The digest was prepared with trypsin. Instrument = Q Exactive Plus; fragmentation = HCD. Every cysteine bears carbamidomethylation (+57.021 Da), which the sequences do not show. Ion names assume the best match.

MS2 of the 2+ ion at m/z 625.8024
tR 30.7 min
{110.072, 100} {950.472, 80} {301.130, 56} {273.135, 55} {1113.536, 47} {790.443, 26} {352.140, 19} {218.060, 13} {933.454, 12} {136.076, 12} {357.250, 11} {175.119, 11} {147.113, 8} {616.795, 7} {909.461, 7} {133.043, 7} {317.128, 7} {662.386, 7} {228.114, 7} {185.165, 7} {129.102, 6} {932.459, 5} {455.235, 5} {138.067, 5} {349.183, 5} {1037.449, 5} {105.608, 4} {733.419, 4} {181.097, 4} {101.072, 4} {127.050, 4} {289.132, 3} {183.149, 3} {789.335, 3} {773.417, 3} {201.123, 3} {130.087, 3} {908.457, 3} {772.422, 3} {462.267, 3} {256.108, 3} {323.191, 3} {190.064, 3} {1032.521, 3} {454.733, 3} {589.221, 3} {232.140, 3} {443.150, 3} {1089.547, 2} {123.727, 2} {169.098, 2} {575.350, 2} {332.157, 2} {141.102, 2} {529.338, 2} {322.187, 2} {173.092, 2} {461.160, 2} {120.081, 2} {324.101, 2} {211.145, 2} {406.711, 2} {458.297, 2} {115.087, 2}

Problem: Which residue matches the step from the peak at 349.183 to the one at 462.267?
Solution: The gap amounts to 113.084; the matching residue is leucine or isoleucine (L/I) at residue mass 113.084.

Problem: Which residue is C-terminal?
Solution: Arginine, i.e. R.

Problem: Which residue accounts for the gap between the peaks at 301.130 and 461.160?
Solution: It works out to 160.030, which fits cysteine (C) with carbamidomethylation (residue mass 160.031).

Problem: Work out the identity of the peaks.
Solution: 175.119 is y1 | 349.183 is y3 | 462.267 is y4 | 575.350 is y5 | 662.386 is y6 | 733.419 is y7 | 790.443 is y8 | 950.472 is y9 | 1113.536 is y10 | 301.130 is b2 | 461.160 is b3 | 589.221 is b5 | 789.335 is b7 | 332.157 is y3-NH3 | 773.417 is y8-NH3 | 932.459 is y9-H2O | 933.454 is y9-NH3 | 443.150 is b3-H2O | 273.135 is a2 | 616.795 is p-H2O^2+ | 190.064 is int CG-CO | 201.123 is int SL | 218.060 is int CG | 324.101 is int YC | 110.072 is H immonium | 133.043 is C(cam) immonium | 136.076 is Y immonium

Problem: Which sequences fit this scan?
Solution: {"HYCGASLISSR": "99%"}

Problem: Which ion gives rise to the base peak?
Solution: Assignment for m/z 110.072: H immonium, i.e. the immonium ion of histidine.

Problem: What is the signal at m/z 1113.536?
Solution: m/z 1113.536 represents y10, namely the last 10 residues (YCGASLISSR), charge 1+.